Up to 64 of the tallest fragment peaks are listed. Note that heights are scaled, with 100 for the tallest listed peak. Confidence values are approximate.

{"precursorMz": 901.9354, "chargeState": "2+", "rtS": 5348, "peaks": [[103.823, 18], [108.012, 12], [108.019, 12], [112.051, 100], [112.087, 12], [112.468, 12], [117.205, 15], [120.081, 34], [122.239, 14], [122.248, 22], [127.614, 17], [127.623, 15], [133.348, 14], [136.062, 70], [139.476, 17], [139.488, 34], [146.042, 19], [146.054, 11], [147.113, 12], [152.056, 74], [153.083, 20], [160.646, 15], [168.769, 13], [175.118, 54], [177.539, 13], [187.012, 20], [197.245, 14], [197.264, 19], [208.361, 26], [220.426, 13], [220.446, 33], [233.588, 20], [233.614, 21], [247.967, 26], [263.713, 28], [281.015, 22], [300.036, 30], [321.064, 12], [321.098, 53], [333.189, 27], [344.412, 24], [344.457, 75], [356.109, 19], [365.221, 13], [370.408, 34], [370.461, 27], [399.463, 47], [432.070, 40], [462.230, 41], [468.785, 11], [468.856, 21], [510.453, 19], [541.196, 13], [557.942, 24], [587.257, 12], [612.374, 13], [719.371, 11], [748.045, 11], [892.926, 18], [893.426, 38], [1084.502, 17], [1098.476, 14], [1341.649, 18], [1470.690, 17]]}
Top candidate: not identified
Observed mass: 1801.856 Da

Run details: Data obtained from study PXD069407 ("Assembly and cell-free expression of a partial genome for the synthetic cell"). Recorded for this sample: material: cell-free expression reaction (PURE system); time: 16 h at 37 °C; extract: tryptic digest. Cleavage enzyme: trypsin. Measured on Q Exactive.